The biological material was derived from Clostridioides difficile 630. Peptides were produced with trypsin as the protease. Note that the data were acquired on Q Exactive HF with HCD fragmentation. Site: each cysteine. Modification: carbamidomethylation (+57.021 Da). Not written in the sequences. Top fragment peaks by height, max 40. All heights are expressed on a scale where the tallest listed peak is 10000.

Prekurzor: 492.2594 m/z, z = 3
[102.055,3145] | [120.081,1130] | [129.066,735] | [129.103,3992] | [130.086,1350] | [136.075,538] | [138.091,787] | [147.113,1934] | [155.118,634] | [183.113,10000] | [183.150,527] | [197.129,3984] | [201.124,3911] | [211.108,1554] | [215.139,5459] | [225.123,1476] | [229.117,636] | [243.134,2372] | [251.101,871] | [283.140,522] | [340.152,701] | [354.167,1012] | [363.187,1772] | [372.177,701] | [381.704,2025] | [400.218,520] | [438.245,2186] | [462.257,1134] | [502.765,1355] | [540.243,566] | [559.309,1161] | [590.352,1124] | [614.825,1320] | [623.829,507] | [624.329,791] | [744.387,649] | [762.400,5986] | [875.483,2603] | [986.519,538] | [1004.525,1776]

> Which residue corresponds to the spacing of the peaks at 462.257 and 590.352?
The observed gap, 128.095, agrees with the residue mass of lysine (K), 128.095.

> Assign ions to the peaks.
762.400 (y7+) | 215.139 (internal EI-CO) | 129.103 (y1-H2O+) | 201.124 (a2+) | 102.055 (a1+) | 875.483 (y8+) | 243.134 (internal EI) | 438.245 (y8++) | 381.704 (y7++) | 147.113 (y1+) | 1004.525 (y9+) | 363.187 (y3+) | 211.108 (b2-H2O+) | 225.123 (internal EI-H2O) | 502.765 (y9++) | 130.086 (y1-NH3+) | 614.825 (y11-H2O++) | 559.309 (y10++) | 462.257 (y4+) | 590.352 (y5+) | 354.167 (internal EIE-H2O) | 340.152 (b3-H2O+) | 372.177 (internal EIE) | 744.387 (y7-H2O+) | 229.117 (b2+) | 986.519 (y9-H2O+) | 400.218 (internal GDKV) | 623.829 (y11++)

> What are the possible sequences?
EVEIEIGDKVSEK (prob. 99%)

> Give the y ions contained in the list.
y1, y3, y4, y5, y7, y8, y9, y10 and y11.

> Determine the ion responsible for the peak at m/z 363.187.
The peak at m/z 363.187 belongs to y3+, i.e. the last 3 residues (SEK), charge 1+.

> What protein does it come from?
PTS system, glucose-like IIBC component (CD630_30890, Q184S5), residues 366 to 378.